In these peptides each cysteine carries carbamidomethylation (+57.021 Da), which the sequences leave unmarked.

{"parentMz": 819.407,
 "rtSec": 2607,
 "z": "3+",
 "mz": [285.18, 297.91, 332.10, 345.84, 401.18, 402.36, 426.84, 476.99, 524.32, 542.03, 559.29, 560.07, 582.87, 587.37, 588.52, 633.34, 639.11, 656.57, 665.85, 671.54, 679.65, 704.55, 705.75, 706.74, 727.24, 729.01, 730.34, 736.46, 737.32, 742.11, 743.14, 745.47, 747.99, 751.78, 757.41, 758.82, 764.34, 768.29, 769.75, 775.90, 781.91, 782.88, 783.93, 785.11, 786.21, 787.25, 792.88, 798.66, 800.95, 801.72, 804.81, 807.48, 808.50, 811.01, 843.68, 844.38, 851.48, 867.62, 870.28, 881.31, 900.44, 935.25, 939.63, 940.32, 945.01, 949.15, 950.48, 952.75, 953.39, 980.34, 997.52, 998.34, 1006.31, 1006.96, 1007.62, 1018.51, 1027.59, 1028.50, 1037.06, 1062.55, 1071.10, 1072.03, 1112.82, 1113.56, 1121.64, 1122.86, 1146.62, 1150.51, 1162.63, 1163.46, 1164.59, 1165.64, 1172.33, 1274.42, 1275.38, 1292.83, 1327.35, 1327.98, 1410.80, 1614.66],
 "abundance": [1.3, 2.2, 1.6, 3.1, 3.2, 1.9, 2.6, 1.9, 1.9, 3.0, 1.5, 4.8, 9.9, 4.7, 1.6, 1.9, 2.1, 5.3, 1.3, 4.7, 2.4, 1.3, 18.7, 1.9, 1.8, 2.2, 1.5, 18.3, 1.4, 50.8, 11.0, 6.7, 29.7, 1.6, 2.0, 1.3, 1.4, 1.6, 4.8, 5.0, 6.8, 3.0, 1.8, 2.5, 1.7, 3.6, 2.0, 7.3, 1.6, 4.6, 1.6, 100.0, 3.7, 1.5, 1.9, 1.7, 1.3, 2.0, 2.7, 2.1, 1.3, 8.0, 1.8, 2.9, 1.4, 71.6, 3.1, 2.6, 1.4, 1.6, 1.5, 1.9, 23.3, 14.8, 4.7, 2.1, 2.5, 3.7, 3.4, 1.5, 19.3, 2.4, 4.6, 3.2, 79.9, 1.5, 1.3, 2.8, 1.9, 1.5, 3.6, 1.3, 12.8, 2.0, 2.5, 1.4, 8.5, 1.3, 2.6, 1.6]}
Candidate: ITTEDPLNNFFPDTGKINTYR (prob. 0.99)
Modified residues: none | Molecular formula: C110H166N28O36 | Theoretical neutral mass: 2455.2020 Da | Share of listed intensity explained: 47% | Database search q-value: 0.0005 | Protein's organism: Trichococcus patagoniensis | Measured neutral mass: 2455.199 Da
Explained peaks: 1121.64 -> y19++; 949.15 -> y16++; 742.11 -> y19-H2O+++; 747.99 -> y19+++; 1006.31 -> y17++; 1071.10 -> y18++; 1172.33 -> y20++; 582.87 -> y10++; 781.91 -> y20+++; 656.57 -> y11++; 560.07 -> b5; 671.54 -> y17+++; 1164.59 -> y10; 1165.64 -> y10 iso1

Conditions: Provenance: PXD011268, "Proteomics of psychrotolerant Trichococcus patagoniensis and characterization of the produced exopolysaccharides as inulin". Sample from Trichococcus patagoniensis. The sample: strain: DSM 18806T; material: cells; treatment: growth at 30 °C; extract: French press lysate, in-gel tryptic digest; fraction: gel slice d. Proteins were cut into peptides with trypsin. The instrument in this experiment was LTQ Orbitrap; ions were fragmented by CID. MS2 resolution: low (0.5 m/z tolerance).